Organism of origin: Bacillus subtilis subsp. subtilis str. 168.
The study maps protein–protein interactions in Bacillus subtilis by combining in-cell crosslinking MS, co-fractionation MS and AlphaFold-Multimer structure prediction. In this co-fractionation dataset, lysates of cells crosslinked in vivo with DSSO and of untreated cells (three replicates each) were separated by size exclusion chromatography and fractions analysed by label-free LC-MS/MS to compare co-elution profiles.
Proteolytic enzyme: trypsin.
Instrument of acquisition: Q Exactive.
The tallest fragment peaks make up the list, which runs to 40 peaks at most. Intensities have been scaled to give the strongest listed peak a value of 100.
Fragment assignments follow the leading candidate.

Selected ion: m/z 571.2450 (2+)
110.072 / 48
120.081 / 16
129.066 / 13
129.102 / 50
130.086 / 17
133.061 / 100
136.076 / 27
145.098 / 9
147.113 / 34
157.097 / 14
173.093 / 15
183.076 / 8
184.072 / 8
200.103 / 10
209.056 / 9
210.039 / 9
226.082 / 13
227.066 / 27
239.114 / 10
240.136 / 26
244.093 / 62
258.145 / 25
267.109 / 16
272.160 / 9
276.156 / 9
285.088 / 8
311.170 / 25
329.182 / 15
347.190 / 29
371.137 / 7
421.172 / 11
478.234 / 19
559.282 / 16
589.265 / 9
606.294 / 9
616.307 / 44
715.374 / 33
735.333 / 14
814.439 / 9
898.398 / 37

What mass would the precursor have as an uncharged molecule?
1140.475 Da, calculated as (m/z − 1.00728) × 2.

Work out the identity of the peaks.
147.113	y1
276.156	y2
347.190	y3
478.234	y4
606.294	y5
735.333	y6
898.398	y7
244.093	b2
129.102	y1-H2O
130.086	y1-NH3
258.145	y2-H2O
329.182	y3-H2O
589.265	y5-NH3
226.082	b2-H2O
227.066	b2-NH3
421.172	int. QYE
136.076	Y immonium

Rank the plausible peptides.
DQYEQMAEK [99%]

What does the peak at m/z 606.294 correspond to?
Peak at m/z 606.294, assigned y5: the last 5 residues (QMAEK), charge 1+.

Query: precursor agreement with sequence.
Expected m/z 571.2451; deviation -0.3 ppm.

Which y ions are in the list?
y1, y2, y3, y4, y5, y6 and y7.